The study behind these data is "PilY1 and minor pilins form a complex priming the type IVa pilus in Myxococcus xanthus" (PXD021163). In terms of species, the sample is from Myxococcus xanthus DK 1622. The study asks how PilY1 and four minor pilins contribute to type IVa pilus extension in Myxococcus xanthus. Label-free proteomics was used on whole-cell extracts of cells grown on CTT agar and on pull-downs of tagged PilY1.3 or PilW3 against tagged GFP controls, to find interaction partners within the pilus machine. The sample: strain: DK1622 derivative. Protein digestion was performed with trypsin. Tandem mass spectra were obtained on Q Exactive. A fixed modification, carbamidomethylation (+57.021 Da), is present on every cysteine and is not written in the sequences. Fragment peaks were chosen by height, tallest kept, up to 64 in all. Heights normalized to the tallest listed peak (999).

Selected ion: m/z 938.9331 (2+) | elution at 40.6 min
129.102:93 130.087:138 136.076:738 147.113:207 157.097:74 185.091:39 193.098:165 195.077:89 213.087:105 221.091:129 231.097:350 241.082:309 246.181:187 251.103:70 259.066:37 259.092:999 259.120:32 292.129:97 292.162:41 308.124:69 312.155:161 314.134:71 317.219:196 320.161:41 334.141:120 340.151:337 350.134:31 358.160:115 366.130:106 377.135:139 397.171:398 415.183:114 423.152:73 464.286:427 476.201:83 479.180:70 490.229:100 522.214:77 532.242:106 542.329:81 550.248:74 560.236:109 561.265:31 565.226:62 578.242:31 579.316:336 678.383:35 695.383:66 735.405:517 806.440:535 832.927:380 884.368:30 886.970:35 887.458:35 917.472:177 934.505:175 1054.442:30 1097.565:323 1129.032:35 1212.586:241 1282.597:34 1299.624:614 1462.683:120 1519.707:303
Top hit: EEVGYSDYQAGVDFAVK (confidence 99%)
Calculated mass: 1875.8527 Da | Error: -0.5 ppm
Interpreted peaks: 147.11 (y1), 246.18 (y2), 317.22 (y3), 464.29 (y4), 579.32 (y5), 678.38 (y6), 735.41 (y7), 806.44 (y8), 934.51 (y9), 1097.57 (y10), 1212.59 (y11), 1299.62 (y12), 1462.68 (y13), 1519.71 (y14), 259.09 (b2), 358.16 (b3), 415.18 (b4), 578.24 (b5), 129.10 (y1-H2O), 130.09 (y1-NH3), 917.47 (y9-NH3), 1282.60 (y12-NH3), 241.08 (b2-H2O), 340.15 (b3-H2O), 397.17 (b4-H2O), 560.24 (b5-H2O), 231.10 (a2), 550.25 (a5), 157.10 (VG internal), 193.10 (GY-CO internal), 221.09 (GY internal), 251.10 (YS internal), 292.13 (YQ internal), 308.12 (GYS internal), 320.16 (VGY internal), 334.14 (DFA internal), 366.13 (YSD internal), 423.15 (GYSD internal), 136.08 (imm Y)